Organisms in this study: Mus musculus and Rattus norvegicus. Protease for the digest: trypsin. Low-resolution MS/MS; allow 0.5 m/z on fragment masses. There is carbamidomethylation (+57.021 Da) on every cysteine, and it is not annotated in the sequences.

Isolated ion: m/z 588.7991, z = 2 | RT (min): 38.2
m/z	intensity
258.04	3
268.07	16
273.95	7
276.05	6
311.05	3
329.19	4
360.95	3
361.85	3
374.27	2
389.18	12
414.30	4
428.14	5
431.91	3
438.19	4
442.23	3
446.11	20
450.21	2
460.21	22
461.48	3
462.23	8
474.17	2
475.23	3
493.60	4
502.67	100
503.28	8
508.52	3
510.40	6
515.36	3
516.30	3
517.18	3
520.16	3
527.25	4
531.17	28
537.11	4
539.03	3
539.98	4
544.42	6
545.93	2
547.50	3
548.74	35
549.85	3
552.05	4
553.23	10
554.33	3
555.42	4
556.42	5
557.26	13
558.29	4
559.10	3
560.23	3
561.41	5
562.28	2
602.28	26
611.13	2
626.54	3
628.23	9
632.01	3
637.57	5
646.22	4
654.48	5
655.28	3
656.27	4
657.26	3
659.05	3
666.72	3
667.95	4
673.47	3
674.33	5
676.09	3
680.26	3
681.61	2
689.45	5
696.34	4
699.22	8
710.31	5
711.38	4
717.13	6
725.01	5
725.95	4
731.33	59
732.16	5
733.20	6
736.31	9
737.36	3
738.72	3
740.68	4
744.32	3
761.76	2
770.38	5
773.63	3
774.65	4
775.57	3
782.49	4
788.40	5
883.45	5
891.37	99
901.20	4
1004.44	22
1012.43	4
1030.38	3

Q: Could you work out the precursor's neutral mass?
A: Neutral mass: 1175.584 Da; formula: (m/z − 1.00728) × 2.

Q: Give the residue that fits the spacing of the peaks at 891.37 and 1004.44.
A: The gap equals 113.07 and corresponds to leucine or isoleucine (L/I), which has a residue mass of 113.08.

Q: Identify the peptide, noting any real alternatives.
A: ATICEAAALEK [very strong, 99%]

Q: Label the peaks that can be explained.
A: y2 276.05, y3 389.18, y4 460.21, y5 531.17, y6 602.28, y7 731.33, y8 891.37, y9 1004.44, y9(2+) 502.67, y10(2+) 553.23, b4 446.11, b6 646.22, b10 1030.38, y4-H2O 442.23, b3-H2O 268.07, b4-H2O 428.14, b5-H2O 557.26, b6-H2O 628.23, b7-H2O 699.22, b8-H2O 770.38, b9-H2O 883.45, b10-H2O 1012.43, b5-H2O isotope 558.29, y7 isotope 732.16